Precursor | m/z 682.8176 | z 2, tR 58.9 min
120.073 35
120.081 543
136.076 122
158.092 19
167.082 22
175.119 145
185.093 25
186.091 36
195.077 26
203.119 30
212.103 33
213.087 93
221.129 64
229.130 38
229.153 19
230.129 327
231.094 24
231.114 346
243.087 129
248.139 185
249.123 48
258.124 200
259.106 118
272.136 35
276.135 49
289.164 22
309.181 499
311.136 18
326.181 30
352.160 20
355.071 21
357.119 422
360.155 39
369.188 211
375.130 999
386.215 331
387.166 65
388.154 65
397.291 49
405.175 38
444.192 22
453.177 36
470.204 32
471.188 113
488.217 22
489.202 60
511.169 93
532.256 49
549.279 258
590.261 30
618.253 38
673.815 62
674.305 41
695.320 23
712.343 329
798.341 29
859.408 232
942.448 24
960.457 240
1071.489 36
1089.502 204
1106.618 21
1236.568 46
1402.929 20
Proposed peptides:
1. QFETFYYPNR [0.99]
PTMs: none
Molecular formula: C65H85N15O18
Calculated monoisotopic mass: 1363.6197 Da
Matched intensity: 57%
Bonds covered: 9 of 9
Taxon: Echinicola pacifica
Residues whose order the peaks leave open: none
What each peak is: {"120.081": "immonium F", "231.114": "internal-TF-H2O", "386.215": "y3", "712.343": "y5", "549.279": "y4", "960.457": "y7", "859.408": "y6", "369.188": "y3-NH3", "1089.502": "y8", "258.124": "b2-H2O", "248.139": "a2", "175.119": "y1", "136.076": "immonium Y", "259.106": "b2-NH3", "388.154": "b3-NH3", "387.166": "b3-H2O", "221.129": "internal-TF-CO", "673.815": "precursor-H2O++", "489.202": "b4-NH3", "276.135": "b2", "532.256": "y4-NH3", "249.123": "internal-TF", "1236.568": "y9", "674.305": "precursor-NH3++", "405.175": "b3", "1071.489": "y8-H2O", "272.136": "y2-NH3", "212.103": "internal-PN", "798.341": "b6-H2O", "942.448": "y7-H2O", "695.320": "y5-NH3", "289.164": "y2", "488.217": "b4-H2O", "158.092": "y1-NH3"}

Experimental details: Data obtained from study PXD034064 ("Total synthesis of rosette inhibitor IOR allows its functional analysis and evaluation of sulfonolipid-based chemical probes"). Digest: trypsin.